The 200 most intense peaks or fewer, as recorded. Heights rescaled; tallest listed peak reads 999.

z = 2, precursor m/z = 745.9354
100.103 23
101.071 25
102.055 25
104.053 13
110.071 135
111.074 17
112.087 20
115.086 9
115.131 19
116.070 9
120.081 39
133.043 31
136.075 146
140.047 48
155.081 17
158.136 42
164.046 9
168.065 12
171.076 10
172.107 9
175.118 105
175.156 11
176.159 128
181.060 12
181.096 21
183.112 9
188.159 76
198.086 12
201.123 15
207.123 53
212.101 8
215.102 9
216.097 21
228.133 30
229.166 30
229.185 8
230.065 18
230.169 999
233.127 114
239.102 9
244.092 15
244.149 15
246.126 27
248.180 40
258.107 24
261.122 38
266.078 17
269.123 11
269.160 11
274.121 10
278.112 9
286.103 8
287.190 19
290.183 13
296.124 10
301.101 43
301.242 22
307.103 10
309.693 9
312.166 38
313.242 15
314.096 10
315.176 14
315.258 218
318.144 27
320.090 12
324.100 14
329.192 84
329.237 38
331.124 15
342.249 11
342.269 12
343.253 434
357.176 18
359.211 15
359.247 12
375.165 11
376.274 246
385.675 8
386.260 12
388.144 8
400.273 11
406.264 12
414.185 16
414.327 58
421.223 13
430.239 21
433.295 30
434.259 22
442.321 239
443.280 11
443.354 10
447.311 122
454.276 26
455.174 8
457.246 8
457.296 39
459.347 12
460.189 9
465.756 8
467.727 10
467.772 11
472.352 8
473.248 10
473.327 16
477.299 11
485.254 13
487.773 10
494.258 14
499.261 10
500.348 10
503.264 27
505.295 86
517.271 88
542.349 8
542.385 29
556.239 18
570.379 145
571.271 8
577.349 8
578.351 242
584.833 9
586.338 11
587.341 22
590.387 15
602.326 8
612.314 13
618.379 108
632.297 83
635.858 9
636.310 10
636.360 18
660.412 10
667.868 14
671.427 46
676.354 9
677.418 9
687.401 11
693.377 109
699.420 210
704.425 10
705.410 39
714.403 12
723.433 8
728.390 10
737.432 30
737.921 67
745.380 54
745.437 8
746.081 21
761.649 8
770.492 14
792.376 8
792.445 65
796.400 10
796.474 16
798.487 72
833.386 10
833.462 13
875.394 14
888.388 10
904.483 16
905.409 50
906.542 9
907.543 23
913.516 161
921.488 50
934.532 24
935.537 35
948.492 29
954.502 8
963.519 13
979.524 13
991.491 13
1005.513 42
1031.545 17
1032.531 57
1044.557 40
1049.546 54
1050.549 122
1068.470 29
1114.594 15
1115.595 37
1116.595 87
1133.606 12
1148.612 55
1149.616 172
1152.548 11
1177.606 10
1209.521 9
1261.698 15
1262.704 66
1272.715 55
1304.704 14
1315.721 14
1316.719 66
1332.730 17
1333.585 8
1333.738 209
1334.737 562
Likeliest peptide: [TMT6plex]-LVQEVDMAK[TMT6plex]
How sure: confident
Molecular formula: C60[13C]8H117N13[15N]2O19S
Calculated mass: 1489.8580 Da
Error: -1.2 ppm
Share of listed intensity explained: 42%
Bond coverage: 8 of 8
From protein: Inosine/uridine-preferring nucleoside hydrolase domain-containing protein (NEMVEDRAFT_v1g236873, A7S2K9)
Protein's organism: Nematostella vectensis
Neutral mass: 1489.856 Da
Fragment ions: immonium Q (101.071) | immonium E (102.055) | immonium M (104.053) | whole tag (230.169) | a1+ (315.258) | b1+ (343.253) | int(VQE) (357.176) | y1-NH3+ (359.247) | y1+ (376.274) | a2+ (414.327) | b2+ (442.321) | y2+ (447.311) | a3+ (542.385) | b3+ (570.379) | y3+ (578.351) | a4+ (671.427) | y4-NH3+ (676.354) | y4+ (693.377) | b4+ (699.420) | a5+ (770.492) | y5+ (792.445) | b5+ (798.487) | b6+ (913.516) | y6+ (921.488) | y7-H2O+ (1031.545) | b7+ (1044.557) | y7+ (1049.546) | b8+ (1115.595) | y8+ (1148.612)

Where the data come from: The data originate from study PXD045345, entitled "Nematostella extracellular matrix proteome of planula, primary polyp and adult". The specimen is from Nematostella vectensis. Sample conditions: material: decellularized mesoglea (extracellular matrix). Digestion protease: trypsin. What were the spectra measured on? Q Exactive.